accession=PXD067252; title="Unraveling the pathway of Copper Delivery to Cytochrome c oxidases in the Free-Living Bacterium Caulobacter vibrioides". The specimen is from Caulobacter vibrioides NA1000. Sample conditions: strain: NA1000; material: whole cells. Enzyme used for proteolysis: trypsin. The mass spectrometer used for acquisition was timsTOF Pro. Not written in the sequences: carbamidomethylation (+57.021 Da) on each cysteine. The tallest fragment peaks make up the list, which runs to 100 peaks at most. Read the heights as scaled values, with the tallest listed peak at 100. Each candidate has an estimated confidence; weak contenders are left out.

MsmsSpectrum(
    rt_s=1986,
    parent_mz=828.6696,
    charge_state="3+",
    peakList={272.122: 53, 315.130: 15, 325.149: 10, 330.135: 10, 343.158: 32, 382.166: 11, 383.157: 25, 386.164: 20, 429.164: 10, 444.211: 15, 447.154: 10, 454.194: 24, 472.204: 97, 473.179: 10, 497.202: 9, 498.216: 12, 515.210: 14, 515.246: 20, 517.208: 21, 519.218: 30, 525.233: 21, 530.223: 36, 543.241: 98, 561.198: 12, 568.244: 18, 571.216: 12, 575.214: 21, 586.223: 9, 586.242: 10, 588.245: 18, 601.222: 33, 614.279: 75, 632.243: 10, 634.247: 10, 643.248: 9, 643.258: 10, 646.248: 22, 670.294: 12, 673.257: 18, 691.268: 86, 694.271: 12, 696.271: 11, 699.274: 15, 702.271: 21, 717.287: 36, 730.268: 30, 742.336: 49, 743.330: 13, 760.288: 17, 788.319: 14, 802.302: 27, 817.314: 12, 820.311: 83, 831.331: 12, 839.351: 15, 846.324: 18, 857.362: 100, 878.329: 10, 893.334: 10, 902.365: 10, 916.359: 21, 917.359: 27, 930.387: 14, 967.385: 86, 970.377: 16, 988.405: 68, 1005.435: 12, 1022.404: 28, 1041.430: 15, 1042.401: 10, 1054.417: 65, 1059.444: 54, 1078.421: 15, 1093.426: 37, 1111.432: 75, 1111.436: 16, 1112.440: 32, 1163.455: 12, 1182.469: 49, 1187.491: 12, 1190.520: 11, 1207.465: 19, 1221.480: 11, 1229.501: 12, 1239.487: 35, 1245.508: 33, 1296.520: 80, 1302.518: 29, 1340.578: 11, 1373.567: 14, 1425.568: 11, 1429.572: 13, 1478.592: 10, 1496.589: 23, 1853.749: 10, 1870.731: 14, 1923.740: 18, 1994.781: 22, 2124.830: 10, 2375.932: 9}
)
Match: AAEAEAAQDMAEGGAGSFEGDHYEA
Probability: 0.99
Calculated monoisotopic mass: 2482.9819 Da; Explained intensity: 67%; Bonds covered: 20 of 24; Observed mass: 2482.987 Da; Order not fixed by the main ion series: A1-E3, Y23-A25
Ions assigned: 382.166: y3; 519.218: y4; 634.247: y5; 691.268: y6; 820.311: y7; 967.385: y8; 1054.417: y9; 1111.432: y10; 1182.469: y11; 1239.487: y12; 1296.520: y13; 1425.568: y14; 1496.589: y15; 1870.731: y18; 272.122: b3; 343.158: b4; 472.204: b5; 543.241: b6; 614.279: b7; 742.336: b8; 857.362: b9; 988.405: b10; 1059.444: b11; 1245.508: b13; 1302.518: b14; 1373.567: b15; 673.257: y6-18; 802.302: y7-18; 1093.426: y10-18; 1221.480: y12-18; 1478.592: y15-18; 1923.740: y19-18; 1994.781: y20-18; 2124.830: y21-17; 325.149: b4-18; 454.194: b5-18; 525.233: b6-18; 839.351: b9-18; 1041.430: b11-18; 1042.401: b11-17; 444.211: a5; 515.246: a6; 315.130: int(AQD); 386.164: int(AAQD); 447.154: int(DMAE); 473.179: int(GDHY); 1112.440: y10 M+1